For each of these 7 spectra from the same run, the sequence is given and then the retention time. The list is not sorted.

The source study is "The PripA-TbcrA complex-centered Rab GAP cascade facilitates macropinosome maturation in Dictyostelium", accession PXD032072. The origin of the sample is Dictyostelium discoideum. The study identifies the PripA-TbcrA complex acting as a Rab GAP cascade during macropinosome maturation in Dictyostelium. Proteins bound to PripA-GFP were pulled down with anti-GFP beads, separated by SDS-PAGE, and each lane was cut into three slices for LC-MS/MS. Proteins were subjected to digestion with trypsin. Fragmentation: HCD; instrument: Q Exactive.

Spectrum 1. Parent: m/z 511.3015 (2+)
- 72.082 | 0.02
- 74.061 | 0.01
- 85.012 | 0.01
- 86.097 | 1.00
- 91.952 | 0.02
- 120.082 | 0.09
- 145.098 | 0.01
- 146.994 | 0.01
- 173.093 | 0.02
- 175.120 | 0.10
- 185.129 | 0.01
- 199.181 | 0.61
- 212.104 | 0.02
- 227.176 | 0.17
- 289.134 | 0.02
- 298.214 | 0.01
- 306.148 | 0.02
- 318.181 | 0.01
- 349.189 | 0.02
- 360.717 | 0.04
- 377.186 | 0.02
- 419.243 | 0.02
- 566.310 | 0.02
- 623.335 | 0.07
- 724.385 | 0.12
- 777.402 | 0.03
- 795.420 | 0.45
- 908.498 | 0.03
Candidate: LIATGFIMR
P(correct): 0.99
Close rivals: none close
Matched peaks: imm L/I (86.097), a2 (199.181), y7 (795.420), b2 (227.176), y6 (724.385), y1 (175.120), imm F (120.082), y5 (623.335), y8 (908.498), y7-H2O (777.402), y3 (419.243), y4 (566.310), int(AT) (173.093), y2-NH3 (289.134), int(TGF) (306.148), int(AT-CO) (145.098), int(GFI) (318.181), b3 (298.214), imm T (74.061), int(IA) (185.129)
Eluted at 48.7 min

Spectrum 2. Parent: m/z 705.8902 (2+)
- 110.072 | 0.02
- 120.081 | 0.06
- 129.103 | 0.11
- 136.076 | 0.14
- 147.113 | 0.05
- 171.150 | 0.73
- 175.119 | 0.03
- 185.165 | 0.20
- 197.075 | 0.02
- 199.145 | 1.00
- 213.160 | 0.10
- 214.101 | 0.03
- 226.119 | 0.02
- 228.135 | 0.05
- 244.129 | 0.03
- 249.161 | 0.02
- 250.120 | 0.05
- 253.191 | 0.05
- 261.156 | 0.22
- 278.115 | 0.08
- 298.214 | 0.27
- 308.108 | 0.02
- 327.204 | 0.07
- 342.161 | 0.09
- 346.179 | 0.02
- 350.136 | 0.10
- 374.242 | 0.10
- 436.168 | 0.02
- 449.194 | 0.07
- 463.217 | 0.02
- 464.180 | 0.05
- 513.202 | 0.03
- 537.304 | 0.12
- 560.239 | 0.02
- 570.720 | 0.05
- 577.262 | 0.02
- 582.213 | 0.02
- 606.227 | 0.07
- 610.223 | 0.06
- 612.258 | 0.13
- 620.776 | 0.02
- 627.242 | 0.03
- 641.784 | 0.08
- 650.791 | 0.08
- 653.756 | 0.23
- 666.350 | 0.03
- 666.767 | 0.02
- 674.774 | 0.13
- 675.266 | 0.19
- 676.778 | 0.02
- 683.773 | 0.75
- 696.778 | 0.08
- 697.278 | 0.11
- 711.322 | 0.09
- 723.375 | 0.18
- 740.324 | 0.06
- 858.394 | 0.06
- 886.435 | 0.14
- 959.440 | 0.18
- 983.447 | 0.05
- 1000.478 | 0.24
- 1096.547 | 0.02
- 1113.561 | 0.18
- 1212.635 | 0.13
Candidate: VVVINYGEYINK
P(correct): 0.99
Close rivals: none close
Matched peaks: b2 (199.145), a2 (171.150), b3 (298.214), y8 (1000.478), y2 (261.156), int(VI-CO) (185.165), y6 (723.375), y9 (1113.561), imm Y (136.076), y7 (886.435), y10 (1212.635), y4 (537.304), y1-H2O (129.103), int(YGE) (350.136), y3 (374.242), int(VI) (213.160), int(NY) (278.115), int(VIN) (327.204), y1 (147.113), int(NYGE) (464.180), y8-NH3 (983.447), int(NY-CO) (250.120), int(IN) (228.135), y5 (666.350), y2-NH3 (244.129), int(YGEY) (513.202)
Eluted at 47.7 min

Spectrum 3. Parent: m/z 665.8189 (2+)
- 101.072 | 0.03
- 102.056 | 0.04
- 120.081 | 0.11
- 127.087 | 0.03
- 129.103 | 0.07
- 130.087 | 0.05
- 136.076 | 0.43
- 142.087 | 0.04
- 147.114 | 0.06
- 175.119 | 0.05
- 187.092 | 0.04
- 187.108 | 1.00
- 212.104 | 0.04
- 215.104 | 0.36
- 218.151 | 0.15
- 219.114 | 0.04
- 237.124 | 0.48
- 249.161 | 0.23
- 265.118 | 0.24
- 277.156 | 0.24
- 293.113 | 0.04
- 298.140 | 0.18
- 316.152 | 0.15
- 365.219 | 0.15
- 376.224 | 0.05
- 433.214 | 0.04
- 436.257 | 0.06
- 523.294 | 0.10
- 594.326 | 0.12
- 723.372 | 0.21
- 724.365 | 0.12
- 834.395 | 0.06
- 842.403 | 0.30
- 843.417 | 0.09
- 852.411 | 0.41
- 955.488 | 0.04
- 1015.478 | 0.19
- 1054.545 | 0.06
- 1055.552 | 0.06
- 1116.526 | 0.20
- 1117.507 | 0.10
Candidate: DVTYEEASAFAK
P(correct): 0.99
Close rivals: none close
Matched peaks: a2 (187.108), int(TY-CO) (237.124), imm Y (136.076), y8 (852.411), b2 (215.104), int(TY) (265.118), y7 (723.372), y10 (1116.526), y9 (1015.478), b3-H2O (298.140), b3 (316.152), y3 (365.219), y2 (218.151), y6 (594.326), imm F (120.081), y5 (523.294), y1-H2O (129.103), y8-H2O (834.395), y1 (147.114), y4 (436.257), y1-NH3 (130.087), int(YE) (293.113), imm E (102.056), int(AF) (219.114)
Eluted at 42.0 min

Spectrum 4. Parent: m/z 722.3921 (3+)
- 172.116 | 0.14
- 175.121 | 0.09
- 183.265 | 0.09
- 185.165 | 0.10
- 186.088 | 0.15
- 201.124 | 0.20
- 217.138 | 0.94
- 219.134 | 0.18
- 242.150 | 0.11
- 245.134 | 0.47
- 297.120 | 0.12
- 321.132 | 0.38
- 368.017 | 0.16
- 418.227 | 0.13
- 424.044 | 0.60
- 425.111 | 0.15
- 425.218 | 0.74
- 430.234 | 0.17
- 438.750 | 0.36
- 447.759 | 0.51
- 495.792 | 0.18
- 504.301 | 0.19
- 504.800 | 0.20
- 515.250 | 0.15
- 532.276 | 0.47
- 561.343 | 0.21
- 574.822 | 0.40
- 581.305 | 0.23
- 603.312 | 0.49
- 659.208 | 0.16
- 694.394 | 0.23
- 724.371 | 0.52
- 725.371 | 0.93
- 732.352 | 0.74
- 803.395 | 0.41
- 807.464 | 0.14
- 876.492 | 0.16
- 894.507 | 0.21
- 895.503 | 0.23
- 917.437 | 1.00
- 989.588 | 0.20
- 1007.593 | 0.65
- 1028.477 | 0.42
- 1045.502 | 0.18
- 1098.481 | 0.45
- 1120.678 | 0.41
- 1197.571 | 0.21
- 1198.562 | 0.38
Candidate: KSVEHILSLLQNAEANAEAK
P(correct): 0.90
Close rivals: none close
Matched peaks: y9 (917.437), y7 (732.352), b9 (1007.593), b8++ (447.759), y6 (603.312), y5 (532.276), y10-NH3 (1028.477), y8 (803.395), b10 (1120.678), b8-H2O++ (438.750), b5 (581.305), b6 (694.394), b8 iso1 (895.503), b8 (894.507), b9-H2O (989.588), y2-NH3 (201.124), b9++ iso1 (504.800), b9++ (504.301), b9-NH3++ (495.792), y10 (1045.502), b8-H2O (876.492), int(NA) (186.088), y5-NH3 (515.250), y4 (418.227), int(LQ) (242.150)
Eluted at 52.2 min

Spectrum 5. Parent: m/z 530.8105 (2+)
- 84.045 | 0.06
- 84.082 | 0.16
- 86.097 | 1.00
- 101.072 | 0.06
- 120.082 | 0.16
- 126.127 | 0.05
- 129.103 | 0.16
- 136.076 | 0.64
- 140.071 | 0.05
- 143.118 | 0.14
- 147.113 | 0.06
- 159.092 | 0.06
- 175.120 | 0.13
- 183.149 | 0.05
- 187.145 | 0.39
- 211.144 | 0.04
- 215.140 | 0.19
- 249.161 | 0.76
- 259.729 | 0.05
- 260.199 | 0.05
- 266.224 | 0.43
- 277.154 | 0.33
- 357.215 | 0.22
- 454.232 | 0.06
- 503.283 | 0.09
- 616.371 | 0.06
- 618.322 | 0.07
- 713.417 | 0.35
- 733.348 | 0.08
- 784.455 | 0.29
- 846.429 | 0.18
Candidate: LYAPLGGEIK
P(correct): 0.99
Close rivals: none close
Matched peaks: imm L/I (86.097), a2 (249.161), imm Y (136.076), y7 (713.417), b2 (277.154), y8 (784.455), y7++ (357.215), imm K-NH3 (84.082), y1-H2O (129.103), y5 (503.283), int(PLGGE) (454.232), imm E-H2O (84.045), y1 (147.113), y6 (616.371), y2 (260.199), int(PL-CO) (183.149), int(PL) (211.144)
Eluted at 41.2 min

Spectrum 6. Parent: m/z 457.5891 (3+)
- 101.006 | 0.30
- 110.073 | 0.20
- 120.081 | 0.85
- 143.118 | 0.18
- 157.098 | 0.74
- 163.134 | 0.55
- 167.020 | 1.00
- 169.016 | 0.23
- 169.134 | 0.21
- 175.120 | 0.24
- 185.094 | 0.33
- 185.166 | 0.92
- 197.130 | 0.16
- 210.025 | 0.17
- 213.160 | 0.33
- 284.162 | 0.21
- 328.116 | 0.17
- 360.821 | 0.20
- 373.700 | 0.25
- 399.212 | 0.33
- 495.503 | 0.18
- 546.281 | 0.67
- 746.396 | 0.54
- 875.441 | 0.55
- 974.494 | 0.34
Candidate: SPVIVESIFHSR
P(correct): 0.99
Close rivals: none close
Matched peaks: int(VI-CO) (185.166), imm F (120.081), a2 (157.098), y4 (546.281), y7 (875.441), y6 (746.396), int(VI) (213.160), y3 (399.212), b2 (185.094), y6++ (373.700), y1 (175.120), int(PV-CO) (169.134), b3 (284.162), imm H (110.073), int(PV) (197.130)
Eluted at 44.9 min

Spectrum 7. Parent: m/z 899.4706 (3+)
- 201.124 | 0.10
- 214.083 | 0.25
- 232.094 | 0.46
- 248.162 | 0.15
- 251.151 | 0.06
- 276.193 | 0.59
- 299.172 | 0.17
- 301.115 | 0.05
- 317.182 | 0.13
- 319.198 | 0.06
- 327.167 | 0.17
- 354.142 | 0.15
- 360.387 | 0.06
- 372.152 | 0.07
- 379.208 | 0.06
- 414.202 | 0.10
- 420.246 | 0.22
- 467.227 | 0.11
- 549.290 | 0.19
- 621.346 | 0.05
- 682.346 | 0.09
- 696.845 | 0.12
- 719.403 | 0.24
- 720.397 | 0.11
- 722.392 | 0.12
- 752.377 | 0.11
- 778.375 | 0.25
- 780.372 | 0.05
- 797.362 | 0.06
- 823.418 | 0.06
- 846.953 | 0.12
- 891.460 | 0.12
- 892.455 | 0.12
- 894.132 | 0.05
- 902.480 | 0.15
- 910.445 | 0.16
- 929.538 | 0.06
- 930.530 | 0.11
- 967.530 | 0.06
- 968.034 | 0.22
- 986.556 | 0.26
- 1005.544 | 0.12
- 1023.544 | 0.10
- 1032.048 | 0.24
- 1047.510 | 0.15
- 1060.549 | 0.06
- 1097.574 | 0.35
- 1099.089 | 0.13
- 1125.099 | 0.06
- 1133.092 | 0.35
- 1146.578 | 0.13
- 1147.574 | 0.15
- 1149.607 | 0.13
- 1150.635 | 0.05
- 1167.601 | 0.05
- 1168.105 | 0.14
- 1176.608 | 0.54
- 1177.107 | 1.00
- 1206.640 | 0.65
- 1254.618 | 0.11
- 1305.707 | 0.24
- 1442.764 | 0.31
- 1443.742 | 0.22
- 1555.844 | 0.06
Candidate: SGSISAMELQHLHVGYGPLGIETATK
P(correct): 0.99
Close rivals: none close
Matched peaks: y22++ iso1 (1177.107), y12 (1206.640), y22++ (1176.608), b3 (232.094), y20++ (1097.574), y21++ (1133.092), y14 (1442.764), y10 (986.556), b3-H2O (214.083), y19++ (1032.048), y7 (719.403), y13 (1305.707), y4 (420.246), y5 (549.290), b4-H2O (327.167), y17-NH3++ (902.480), y2 (248.162), y22-NH3++ (1168.105), y11 (1149.607), y16++ (846.953), b12 (1254.618), int(SI) (201.124), b5-H2O (414.202), y19-NH3++ (1023.544), y9 (929.538), y15 (1555.844), int(HL) (251.151), y3 (319.198), y18++ (967.530), int(LQH) (379.208), y22-H2O++ (1167.601)
Eluted at 54.4 min